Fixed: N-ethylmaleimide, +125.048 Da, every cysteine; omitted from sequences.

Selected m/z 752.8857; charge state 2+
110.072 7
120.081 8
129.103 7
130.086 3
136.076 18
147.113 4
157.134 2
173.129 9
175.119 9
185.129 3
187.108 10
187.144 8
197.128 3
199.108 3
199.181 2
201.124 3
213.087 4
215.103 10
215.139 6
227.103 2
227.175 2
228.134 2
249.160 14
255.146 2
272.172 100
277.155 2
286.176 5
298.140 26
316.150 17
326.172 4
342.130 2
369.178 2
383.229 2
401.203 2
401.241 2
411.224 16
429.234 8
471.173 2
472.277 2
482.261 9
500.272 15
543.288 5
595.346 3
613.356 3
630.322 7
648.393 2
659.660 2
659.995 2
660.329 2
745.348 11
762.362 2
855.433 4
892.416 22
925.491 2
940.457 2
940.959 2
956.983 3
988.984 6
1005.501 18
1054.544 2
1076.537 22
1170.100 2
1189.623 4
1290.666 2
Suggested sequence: DVTIAIFDSGVDPR (confident)
Calculated mass: 1503.7569 Da; Intensity explained: 77%; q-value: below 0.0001; Measured neutral mass: 1503.757 Da; Order taken from the database: D1-V2, G10-D12
Fragment matches:
y2	272.172
b3-H2O	298.140
y10	1076.537
y8	892.416
y9	1005.501
b3	316.150
b4-H2O	411.224
b5	500.272
y7	745.348
a2	187.108
b2	215.103
b5-H2O	482.261
y1	175.119
internal VT-CO	173.129
b4	429.234
immonium F	120.081
internal TI-CO	187.144
y6	630.322
internal TI	215.139
y5	543.288
internal TIA	286.176
internal DP	213.087
y11	1189.623
internal IA	185.129
b6-H2O	595.346
internal VT	201.124
b6	613.356
internal TI-H2O	197.128
a5	472.277
internal IA-CO	157.134
internal GVDP	369.178
a4	401.241
y2-NH3	255.146
y12	1290.666

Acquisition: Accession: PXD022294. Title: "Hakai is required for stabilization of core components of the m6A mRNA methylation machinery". Species: Drosophila melanogaster. Digestion protease: trypsin. Acquisition: HCD on Q Exactive Plus.